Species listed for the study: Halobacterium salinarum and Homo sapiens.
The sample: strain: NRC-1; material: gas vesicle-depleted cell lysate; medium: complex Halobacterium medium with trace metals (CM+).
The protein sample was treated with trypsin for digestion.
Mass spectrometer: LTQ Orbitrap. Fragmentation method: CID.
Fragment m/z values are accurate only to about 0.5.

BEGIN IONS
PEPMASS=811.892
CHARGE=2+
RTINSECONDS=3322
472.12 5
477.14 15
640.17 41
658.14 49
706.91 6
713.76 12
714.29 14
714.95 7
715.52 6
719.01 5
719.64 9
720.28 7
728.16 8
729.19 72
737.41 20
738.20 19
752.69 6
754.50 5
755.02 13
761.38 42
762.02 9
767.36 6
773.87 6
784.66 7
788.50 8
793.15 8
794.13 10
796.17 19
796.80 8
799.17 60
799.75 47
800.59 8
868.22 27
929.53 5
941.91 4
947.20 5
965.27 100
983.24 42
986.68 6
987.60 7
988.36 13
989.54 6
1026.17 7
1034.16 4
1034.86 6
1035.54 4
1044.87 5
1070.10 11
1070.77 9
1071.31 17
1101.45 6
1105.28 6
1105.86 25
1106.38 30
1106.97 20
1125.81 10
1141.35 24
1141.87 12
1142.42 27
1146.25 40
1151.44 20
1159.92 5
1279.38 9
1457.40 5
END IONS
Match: ETIQWPLDYPDVF (confidence 99%)
Mods: none | Elemental formula: C78H107N15O23 | Explained intensity: 35% | Bonds covered: 6 of 12 | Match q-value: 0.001 | Protein match: AAA-type ATPase (CDC48 subfamily) (cdc48b, Q9HPU1) | Position in protein: 483-495 | Species: Halobacterium salinarum | Observed mass: 1621.769 Da | Cleavage: one end was not made by the enzyme
Peak annotations: 472.12 = b4+, 477.14 = y4+, 640.17 = y5+, 658.14 = b5+, 755.02 = y6+ or b6+, 868.22 = y7+ or b7+, 947.20 = y8-H2O+, 965.27 = y8+, 983.24 = b8+, 1146.25 = b9+, 1151.44 = y9+, 1279.38 = y10+, 1457.40 = b12+